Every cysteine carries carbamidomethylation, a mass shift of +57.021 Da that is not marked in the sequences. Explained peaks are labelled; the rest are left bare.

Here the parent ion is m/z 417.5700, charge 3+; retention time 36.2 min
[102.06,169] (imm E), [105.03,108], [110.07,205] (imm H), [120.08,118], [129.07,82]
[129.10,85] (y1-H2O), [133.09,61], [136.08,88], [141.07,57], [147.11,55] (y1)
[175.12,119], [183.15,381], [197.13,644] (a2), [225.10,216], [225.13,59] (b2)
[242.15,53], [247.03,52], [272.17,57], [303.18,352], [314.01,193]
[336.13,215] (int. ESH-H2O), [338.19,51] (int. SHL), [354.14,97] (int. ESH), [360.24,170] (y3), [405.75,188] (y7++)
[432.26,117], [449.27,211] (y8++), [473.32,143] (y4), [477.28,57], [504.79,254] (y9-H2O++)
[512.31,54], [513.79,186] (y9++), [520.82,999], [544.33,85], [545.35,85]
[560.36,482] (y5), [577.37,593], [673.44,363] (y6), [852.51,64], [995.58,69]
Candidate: (-17.03)-QLESHLSLGRK
ID confidence: high
Next best: none
Modified residues: cyclisation to pyroglutamate on the N-terminus
Molecular formula: C54H91N17O17
Matched intensity: 47%
Bond coverage: 8 of 10
From protein: Peroxisomal membrane protein 11B (PEX11B, O96011)
Position in protein: 47-57
Taxon: Homo sapiens
Precursor neutral mass: 1249.688 Da
Order not shown by the fragments: Q1-L2, G9-R10

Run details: This sample is of Homo sapiens origin. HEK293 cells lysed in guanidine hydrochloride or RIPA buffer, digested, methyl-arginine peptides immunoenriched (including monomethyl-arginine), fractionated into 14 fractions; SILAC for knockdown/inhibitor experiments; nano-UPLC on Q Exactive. Conditions of this sample: strain: HEK293; material: cells; fraction: 01. The digesting enzyme was trypsin. Fragmentation | HCD.